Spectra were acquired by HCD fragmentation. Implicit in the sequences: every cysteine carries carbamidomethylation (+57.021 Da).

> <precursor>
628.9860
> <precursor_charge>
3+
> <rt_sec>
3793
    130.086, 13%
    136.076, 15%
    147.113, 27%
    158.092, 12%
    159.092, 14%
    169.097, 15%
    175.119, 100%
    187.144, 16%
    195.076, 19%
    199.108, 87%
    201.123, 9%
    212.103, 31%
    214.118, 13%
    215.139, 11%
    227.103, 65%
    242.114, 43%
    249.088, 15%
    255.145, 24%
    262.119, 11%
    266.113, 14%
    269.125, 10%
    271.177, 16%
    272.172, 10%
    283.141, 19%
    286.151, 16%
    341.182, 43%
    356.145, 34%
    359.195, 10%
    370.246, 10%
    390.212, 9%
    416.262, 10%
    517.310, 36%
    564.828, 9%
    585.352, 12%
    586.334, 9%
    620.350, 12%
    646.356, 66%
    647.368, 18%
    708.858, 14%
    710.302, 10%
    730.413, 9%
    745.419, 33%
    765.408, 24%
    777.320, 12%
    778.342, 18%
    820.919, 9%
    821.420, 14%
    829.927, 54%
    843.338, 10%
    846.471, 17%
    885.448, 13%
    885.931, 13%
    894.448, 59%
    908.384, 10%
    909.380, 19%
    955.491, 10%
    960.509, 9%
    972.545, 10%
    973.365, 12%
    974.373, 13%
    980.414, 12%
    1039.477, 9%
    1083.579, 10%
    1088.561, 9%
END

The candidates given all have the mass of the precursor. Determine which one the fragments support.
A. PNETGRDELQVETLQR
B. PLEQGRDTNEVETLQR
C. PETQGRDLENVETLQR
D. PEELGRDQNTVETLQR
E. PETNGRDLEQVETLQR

Choice D (PEELGRDQNTVETLQR). Looking at matched b and y ions, we get 7 for A, 7 for B, 8 for C, 15 for D and 8 for E.

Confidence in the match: very strong
Assignments: 175.119 = y1, 416.262 = y3, 517.310 = y4, 646.356 = y5, 745.419 = y6, 846.471 = y7, 960.509 = y8, 1088.561 = y9, 708.858 = y12^2, 765.408 = y13^2, 829.927 = y14^2, 894.448 = y15^2, 227.103 = b2, 356.145 = b3, 1039.477 = b9, 158.092 = y1-NH3, 286.151 = y2-NH3, 820.919 = y14-H2O^2, 821.420 = y14-NH3^2, 885.448 = y15-H2O^2, 885.931 = y15-NH3^2, 199.108 = a2, 187.144 = internal TL-CO, 201.123 = internal TV, 215.139 = internal TL